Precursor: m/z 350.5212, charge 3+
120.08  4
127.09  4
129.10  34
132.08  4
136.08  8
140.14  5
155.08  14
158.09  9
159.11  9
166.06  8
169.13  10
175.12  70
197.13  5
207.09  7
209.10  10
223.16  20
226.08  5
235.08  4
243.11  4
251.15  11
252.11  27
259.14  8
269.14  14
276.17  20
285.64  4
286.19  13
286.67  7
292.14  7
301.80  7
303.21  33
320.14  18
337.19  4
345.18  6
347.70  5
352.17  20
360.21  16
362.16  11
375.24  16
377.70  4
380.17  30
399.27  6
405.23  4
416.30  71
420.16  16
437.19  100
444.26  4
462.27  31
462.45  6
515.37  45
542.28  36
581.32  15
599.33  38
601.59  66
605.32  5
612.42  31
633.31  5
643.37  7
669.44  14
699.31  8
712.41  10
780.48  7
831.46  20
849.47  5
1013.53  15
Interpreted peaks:
y1	175.12
y2	276.17
y3	375.24
y4	462.27
y5	599.33
y6	712.41
y7	849.47
y1-NH3	158.09
y2-NH3	259.14
y4-H2O	444.26
y5-H2O	581.32
y6-H2O(2+)	347.70
y7-H2O	831.46
b3-H2O	320.14
b5-H2O(2+)	285.64
Plausible peptides:
1) EAHIHSVTR [almost certain]
PTMs: none; Chemical formula: C44H72N16O14; Calculated mass: 1048.5414 Da; Share of listed intensity explained: 25%; Bonds covered: 7 of 8; Organism: Homo sapiens; Measured neutral mass: 1048.542 Da
Apparently also in the isolation window: HNQGPVIKR/3 at m/z 350.21, with b2 252.11, y2 303.21, b3 380.17, y3 416.30, b4 437.19, y4 515.37, y5 612.42, b6 633.31, y6 669.44

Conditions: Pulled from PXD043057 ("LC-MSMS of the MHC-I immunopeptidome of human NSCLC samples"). This sample is of Homo sapiens origin. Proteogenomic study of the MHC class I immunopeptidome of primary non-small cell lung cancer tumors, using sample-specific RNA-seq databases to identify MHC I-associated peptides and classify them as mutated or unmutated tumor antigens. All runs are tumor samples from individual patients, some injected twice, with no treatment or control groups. Recorded for this sample: material: lung tumor tissue; clinical group: non-small cell lung carcinoma; extract: MHC class I immunoprecipitation (W6/32), eluted peptides. Undigested sample; no protease applied. The instrument used was orbitrap.